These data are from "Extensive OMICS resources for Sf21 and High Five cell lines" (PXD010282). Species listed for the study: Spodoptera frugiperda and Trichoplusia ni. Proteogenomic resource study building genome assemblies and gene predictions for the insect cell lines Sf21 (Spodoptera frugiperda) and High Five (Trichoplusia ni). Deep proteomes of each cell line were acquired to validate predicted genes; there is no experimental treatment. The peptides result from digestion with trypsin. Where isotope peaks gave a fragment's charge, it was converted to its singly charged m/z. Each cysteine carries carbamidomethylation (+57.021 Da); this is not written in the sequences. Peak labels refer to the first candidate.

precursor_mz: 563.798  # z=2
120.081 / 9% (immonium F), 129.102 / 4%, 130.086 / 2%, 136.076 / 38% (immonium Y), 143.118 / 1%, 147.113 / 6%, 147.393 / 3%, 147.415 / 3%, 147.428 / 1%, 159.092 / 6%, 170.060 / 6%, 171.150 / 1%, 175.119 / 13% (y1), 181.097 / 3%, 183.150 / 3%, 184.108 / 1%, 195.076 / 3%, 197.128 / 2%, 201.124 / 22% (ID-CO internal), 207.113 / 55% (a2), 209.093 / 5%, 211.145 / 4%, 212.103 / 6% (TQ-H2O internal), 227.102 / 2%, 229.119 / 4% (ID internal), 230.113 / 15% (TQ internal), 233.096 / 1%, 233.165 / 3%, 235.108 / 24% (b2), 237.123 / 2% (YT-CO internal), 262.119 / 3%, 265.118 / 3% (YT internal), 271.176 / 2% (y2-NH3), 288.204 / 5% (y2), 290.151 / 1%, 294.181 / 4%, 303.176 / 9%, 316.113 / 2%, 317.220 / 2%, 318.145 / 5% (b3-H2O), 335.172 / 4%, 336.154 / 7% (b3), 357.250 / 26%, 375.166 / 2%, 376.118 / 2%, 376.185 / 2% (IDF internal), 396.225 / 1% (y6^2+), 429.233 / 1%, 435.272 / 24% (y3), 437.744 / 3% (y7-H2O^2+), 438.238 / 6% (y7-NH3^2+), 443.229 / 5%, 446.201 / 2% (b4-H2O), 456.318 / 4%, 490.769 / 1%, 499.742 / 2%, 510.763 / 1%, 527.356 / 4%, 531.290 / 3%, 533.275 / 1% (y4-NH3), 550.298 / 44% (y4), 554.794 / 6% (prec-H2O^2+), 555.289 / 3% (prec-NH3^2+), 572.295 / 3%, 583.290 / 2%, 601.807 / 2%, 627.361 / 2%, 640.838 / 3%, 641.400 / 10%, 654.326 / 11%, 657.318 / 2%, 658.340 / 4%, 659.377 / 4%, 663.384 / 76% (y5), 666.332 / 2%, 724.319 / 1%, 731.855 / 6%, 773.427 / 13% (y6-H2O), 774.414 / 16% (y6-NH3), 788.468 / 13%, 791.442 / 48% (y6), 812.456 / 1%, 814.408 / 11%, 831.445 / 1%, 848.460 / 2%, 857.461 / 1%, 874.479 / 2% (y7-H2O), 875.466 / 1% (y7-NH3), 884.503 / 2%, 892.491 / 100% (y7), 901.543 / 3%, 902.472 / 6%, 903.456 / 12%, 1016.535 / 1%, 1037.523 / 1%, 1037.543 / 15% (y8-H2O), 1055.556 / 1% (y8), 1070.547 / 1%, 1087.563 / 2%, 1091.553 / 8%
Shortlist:
  AYTQIDFLR, near certain, 99%
Elemental formula: C52H79N13O15
Bond coverage: 8 of 8
From protein: Insulin receptor substrate 1 (LOC113497656, A0A7E5VXQ7)
Protein's organism: Trichoplusia ni
Neutral mass: 1125.581 Da